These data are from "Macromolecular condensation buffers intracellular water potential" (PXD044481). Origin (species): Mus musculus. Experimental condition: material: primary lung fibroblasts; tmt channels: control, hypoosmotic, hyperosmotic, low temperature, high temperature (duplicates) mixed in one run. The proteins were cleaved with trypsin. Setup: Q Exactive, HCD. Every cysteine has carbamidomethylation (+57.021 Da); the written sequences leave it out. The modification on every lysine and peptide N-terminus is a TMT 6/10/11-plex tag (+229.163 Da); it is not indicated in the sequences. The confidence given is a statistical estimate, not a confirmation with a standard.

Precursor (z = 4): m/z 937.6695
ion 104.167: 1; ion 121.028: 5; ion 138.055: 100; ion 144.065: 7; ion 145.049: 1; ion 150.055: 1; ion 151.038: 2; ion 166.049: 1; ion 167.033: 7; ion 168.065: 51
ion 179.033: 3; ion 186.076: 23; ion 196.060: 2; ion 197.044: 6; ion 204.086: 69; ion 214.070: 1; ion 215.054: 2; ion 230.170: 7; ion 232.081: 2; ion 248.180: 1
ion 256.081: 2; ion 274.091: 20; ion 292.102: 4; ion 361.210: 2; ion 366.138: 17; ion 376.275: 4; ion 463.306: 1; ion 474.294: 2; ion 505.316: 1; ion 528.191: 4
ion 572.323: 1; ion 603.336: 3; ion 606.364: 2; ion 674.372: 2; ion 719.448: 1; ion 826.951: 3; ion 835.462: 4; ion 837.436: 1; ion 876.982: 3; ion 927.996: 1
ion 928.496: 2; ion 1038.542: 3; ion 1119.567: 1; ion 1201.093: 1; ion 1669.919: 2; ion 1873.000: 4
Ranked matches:
1. MLEAYN[+2075.7299]LTEK isolated at M+2	0.90
Chemical formula: C148[13C]8H255N19[15N]2O80S; Theoretical neutral mass: 3744.6461 Da; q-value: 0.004; Protein match: Collagen alpha-1(XII) chain (Col12a1, Q60847); Location: 2525-2534; Taxon: Mus musculus; Neutral mass: 3746.649 Da (M+2 peak)
Identified fragments:
* 138.055 = HexNAc fragment
* 144.065 = HexNAc fragment
* 168.065 = HexNAc-2H2O
* 186.076 = HexNAc-H2O
* 204.086 = HexNAc
* 230.170 = intact tag
* 274.091 = NeuAc-H2O
* 292.102 = NeuAc
* 361.210 = b1
* 366.138 = HexHexNAc
* 376.275 = y1
* 474.294 = b2
* 505.316 = y2
* 528.191 = Hex2HexNAc
* 603.336 = b3
* 606.364 = y3
* 674.372 = b4
* 719.448 = y4
* 835.462 = Y0++
* 837.436 = b5
* 1038.542 = Y2++
* 1119.567 = Y3++
* 1669.919 = Y0
* 1873.000 = Y1